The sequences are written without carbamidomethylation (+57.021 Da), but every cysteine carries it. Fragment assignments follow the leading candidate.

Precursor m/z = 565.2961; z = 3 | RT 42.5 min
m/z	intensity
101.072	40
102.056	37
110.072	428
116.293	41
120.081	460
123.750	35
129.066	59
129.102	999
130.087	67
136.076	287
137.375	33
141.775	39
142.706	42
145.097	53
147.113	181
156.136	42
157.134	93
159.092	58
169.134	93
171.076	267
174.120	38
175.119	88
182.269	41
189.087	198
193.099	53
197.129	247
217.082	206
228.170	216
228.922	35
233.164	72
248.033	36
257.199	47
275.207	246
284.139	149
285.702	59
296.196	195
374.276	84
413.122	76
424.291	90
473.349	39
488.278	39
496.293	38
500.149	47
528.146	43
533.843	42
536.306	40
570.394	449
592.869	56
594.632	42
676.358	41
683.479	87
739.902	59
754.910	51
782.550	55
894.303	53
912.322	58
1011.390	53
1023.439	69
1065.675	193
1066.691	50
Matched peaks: y1 (147.113), y2 (275.207), y3 (374.276), y4 (473.349), y5 (570.394), y5^2+ (285.702), y6 (683.479), y7 (782.550), y9 (1065.675), b2 (217.082), b7 (912.322), b8 (1011.390), y1-18 (129.102), y1-17 (130.087), y2-18 (257.199), b7-18 (894.303), a2 (189.087), int. PVV (296.196), int. DCH (413.122), int. PVVK (424.291), int. PWVL (496.293), int. DDCH (528.146), Imm-H (110.072), Imm-W (159.092)
Suggested sequence: TDDCHPWVLPVVKK
Estimated probability: 99%
Modifications: only the fixed ones
Elemental formula: C77H120N20O21S
Error: +0.4 ppm
Explained intensity: 56%
Bonds covered: 9 of 13
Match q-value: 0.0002
Protein match: Aspartate aminotransferase, cytoplasmic (GOT1, P17174)
Location: 43-56
Stretches of unproven order: T1-D2, D3-H5, P6-W7

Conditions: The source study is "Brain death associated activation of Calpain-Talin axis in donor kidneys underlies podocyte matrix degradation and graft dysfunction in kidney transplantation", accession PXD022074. Sample: Homo sapiens. Enzyme: trypsin. Spectra were acquired on Q Exactive HF.